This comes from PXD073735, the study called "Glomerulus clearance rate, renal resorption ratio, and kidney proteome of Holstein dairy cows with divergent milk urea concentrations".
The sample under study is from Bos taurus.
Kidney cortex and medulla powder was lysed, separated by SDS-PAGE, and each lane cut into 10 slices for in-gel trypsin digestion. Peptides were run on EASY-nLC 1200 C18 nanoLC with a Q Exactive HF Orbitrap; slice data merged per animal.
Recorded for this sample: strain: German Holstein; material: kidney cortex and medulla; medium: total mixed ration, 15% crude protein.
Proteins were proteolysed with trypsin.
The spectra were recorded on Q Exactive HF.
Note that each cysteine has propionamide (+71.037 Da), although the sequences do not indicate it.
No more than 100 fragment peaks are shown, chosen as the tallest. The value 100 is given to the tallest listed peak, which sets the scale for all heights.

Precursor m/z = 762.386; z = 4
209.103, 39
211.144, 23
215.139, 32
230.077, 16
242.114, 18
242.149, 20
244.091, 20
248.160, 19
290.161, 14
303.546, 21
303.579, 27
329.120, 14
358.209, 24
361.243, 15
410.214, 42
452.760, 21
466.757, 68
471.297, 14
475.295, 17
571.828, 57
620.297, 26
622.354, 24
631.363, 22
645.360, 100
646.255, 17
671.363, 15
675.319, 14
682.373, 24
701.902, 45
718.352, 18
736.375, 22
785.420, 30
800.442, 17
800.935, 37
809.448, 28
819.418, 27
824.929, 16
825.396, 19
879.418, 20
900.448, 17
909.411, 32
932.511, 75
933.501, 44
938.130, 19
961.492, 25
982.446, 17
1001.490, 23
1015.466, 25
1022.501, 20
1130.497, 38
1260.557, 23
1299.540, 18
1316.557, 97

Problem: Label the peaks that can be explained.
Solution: y2 +TK 248.160 | y3 +L 361.243 | y4 +N 475.295 | y5 +F 622.354 | y6 +Y 785.420 | y7 +D 900.448 | y8 +D 1015.466 | y9 +D 1130.497 | y11 +GE 1316.557 | y15++ 879.418 | b2 +HA 209.103 | b6 682.373 | b7 +H 819.418 | b7++ 410.214 | b8 +I 932.511 | b8++ 466.757 | b10++ +PL 571.828 | b11++ +F 645.360 | b12++ +L 701.902 | b14++ +QS 809.448 | y11-NH3 1299.540 | b3-H2O 290.161 | b14-H2O++ 800.442 | b14-NH3++ 800.935 | internal-IP 211.144 | internal-LT 215.139 | internal-LQ 242.149 | internal-PLF 358.209 | internal-IPLF 471.297

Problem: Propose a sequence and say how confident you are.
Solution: {"HAVVFQHIPLFLQSIGEDDDYFNLTK": "99%"}

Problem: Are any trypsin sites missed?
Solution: Missed sites: 0.